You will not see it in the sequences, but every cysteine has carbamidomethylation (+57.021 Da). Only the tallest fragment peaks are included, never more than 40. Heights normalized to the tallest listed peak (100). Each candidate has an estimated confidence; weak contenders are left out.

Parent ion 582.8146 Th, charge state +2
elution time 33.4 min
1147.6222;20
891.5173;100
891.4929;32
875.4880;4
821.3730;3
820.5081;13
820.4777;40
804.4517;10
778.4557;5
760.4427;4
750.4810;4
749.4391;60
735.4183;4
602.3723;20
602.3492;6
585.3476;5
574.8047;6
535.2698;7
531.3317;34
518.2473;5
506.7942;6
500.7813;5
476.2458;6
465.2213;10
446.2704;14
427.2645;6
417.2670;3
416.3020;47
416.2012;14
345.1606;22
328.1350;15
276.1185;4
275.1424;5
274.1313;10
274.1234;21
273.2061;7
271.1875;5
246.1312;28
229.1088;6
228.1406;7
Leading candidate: CLAAFADKIR, 99%
Elemental formula: C51H85N15O14S
Bonds covered: 6 of 9
Observed mass: 1163.615 Da
Order taken from the database: C1-L2, K8-R10
Ions assigned: y3 (416.3020), y4 (531.3317), y5 (602.3723), y6 (749.4391), y7 (820.4777), y8 (891.5173), b2 (274.1234), b3 (345.1606), b4 (416.2012), y5-NH3 (585.3476), a2 (246.1312)

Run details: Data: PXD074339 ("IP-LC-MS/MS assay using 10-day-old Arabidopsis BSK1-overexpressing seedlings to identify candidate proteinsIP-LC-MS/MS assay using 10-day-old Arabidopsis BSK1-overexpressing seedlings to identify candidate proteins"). Origin (species): Arabidopsis thaliana. Conditions of this sample: material: seedlings; time: 10 days; extract: anti-GFP immunoprecipitation. Digest: trypsin. The peptide ions were fragmented by CID; the mass spectrometer was timsTOF Pro.